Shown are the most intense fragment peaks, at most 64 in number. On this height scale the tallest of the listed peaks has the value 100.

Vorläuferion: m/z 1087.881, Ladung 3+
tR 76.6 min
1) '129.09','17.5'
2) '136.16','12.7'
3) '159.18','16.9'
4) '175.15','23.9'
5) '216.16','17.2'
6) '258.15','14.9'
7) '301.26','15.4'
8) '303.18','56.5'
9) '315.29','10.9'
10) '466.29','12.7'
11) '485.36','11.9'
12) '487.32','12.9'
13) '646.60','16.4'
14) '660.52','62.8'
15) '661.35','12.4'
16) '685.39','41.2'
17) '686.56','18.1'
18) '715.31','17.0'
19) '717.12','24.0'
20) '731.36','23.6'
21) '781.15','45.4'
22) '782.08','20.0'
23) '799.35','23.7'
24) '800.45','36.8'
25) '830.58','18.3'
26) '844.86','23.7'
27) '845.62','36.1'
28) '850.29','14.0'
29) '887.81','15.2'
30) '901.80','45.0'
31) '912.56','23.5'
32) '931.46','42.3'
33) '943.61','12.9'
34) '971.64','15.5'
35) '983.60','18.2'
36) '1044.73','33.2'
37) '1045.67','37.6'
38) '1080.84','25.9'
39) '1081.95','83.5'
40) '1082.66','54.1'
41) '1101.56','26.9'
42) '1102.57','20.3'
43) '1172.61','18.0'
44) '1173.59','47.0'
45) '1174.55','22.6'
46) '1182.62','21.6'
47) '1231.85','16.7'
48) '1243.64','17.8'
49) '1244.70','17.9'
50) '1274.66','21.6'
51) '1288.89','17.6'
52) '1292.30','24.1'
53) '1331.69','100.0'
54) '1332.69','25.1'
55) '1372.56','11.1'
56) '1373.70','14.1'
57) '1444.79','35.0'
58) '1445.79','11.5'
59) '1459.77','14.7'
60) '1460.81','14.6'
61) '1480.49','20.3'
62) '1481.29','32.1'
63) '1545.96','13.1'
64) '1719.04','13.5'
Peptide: RVEELGDLAQAHIQQLSEAAGEDDHFLIR isolated at M+1 (0.80); other (0.20)
Neutral mass: 3260.621 Da (M+1 peak)
Fragment ions:
175.15 y1
685.39 y5
800.45 y6
1101.56 y9
1172.61 y10
1243.64 y11
1372.56 y12
1459.77 y13
971.64 y17^2
1231.85 y22^2
799.35 b7
912.56 b8
983.60 b9
1182.62 b11
660.52 b12^2
717.12 b13^2
781.15 b14^2
844.86 b15^2
901.80 b16^2
1080.84 b20^2
1173.59 b22^2
1288.89 b24^2
129.09 a1 or b2^2
1044.73 b19^2 or y8
1081.95 parent-H2O^3
686.56 y5+i
1102.57 y9+i
1460.81 y13+i

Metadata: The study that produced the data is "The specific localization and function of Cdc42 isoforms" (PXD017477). Derived from Homo sapiens. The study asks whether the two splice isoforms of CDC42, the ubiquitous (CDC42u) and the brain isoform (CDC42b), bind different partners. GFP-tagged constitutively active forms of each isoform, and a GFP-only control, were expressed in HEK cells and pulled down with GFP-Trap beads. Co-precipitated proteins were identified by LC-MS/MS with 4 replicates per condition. Recorded for this sample: strain: HEK; material: cell lysate; extract: GFP-Trap immunoprecipitation, on-bead trypsin/LysC digest; time: 2 days after transfection. Peptides were generated by digestion with trypsin. The mass spectrometer used was Orbitrap Fusion, with HCD as the fragmentation method. The fragment scans are low resolution (about ±0.5 m/z).